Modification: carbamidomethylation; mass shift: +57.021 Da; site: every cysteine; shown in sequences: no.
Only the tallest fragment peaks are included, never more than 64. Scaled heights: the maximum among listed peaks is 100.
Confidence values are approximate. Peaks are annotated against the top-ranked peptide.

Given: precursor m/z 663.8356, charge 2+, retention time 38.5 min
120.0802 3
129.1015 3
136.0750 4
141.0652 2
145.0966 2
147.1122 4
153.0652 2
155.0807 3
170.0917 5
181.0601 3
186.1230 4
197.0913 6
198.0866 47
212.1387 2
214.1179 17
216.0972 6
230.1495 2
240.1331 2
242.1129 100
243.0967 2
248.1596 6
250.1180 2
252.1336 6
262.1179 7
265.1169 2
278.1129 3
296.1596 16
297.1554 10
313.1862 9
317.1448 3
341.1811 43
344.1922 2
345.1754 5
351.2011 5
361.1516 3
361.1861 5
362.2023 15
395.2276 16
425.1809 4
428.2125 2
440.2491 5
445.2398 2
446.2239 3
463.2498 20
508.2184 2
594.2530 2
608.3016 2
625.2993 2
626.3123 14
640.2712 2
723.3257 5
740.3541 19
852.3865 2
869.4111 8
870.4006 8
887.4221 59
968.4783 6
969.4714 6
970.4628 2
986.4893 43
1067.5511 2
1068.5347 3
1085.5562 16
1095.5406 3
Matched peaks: y1 +K (147.11), y2 +T (248.16), y3 +N (362.20), y4 +T (463.25), y5 +Y (626.31), y6 +N (740.35), y7 +F (887.42), y8 +V (986.49), y9 +V (1085.56), b2 +(+26)-TN (242.11), b3 +V (341.18), b4 +V (440.25), y1-H2O (129.10), y2-H2O (230.15), y3-H2O (344.19), y3-NH3 (345.18), y4-H2O (445.24), y4-NH3 (446.22), y5-H2O (608.30), y6-NH3 (723.33), y7-H2O (869.41), y7-NH3 (870.40), y8-H2O (968.48), y8-NH3 (969.47), y9-H2O (1067.55), y9-NH3 (1068.53), a2 (214.12), a3 (313.19), TN-H2O internal (198.09), TN internal (216.10), NY-CO internal (250.12), FN internal (262.12), YT internal (265.12), NY internal (278.11), TNT internal (317.14), VFN internal (361.19), FNY internal (425.18), immonium F (120.08), immonium Y (136.08)
Assignment: (+26)-TNVVFNYTNTK (85%)
Monoisotopic mass: 1325.6616 Da; Error: -3.7 ppm; Explained intensity: 83%; From protein: SusC-like TonB-dependent receptor (Fjoh_0403, A5FMY7); Measured neutral mass: 1325.657 Da; Order not shown by the fragments: T1-N2

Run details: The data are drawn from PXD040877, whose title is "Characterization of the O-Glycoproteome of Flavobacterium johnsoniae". Sample source (organism): Flavobacterium johnsoniae UW101. Sample conditions: strain: UW101; extract: SDS-PAGE gel bands, trypsin digest. Cleavage enzyme: trypsin. Recorded on Orbitrap Fusion Lumos.